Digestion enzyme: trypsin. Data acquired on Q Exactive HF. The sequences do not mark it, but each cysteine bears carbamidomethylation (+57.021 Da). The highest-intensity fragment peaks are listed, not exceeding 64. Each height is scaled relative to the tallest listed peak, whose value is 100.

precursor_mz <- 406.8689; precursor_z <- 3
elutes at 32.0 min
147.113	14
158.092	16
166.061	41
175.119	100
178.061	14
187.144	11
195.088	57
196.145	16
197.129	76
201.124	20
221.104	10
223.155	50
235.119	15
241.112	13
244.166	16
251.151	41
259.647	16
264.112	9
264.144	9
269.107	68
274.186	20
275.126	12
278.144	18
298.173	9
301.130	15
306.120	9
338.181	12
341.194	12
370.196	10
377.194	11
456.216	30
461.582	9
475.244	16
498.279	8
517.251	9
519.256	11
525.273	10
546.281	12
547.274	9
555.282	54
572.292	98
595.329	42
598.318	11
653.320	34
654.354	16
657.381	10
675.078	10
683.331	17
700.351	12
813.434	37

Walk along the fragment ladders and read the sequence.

Precursor (3+) at m/z 406.8689: neutral mass 1217.585 Da.

y ions, from the C-terminus, starting at water plus a proton (19.018):
y1 175.119: +156.101 = R
y2 338.181: +163.062 = Y
y3 475.244: +137.063 = H
y4 572.292: +97.048 = P
y5 700.351: +128.059 = Q
y6 813.434: +113.083 = L/I
Remainder from the last y ion to MH+: 405.16 = a gap, left open

The b series is read from the N-terminus and starts from a proton (1.007):
b2 269.107: +268.100 = tentatively H + M, order unknown
b4 519.256: +250.149 = tentatively H + L/I, order unknown

Between the cleavages of b 269.107 and y 813.434, by the precursor mass: 137.06 = H

Combined: <268.100>HLQPHYR. These steps give only the mass of each gap. L stands for leucine or isoleucine, which have the same mass.

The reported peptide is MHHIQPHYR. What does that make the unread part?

268.100 Da is MH, whose residues add up to 268.099.
The whole peptide comes to 1217.588 Da, against 1217.585 measured.

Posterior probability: 0.99
Ions assigned:
y1	175.12
y2	338.18
y3	475.24
y4	572.29
y5	700.35
y6	813.43
b2	269.11
b4	519.26
y1-NH3	158.09
y5-NH3	683.33
a2	241.11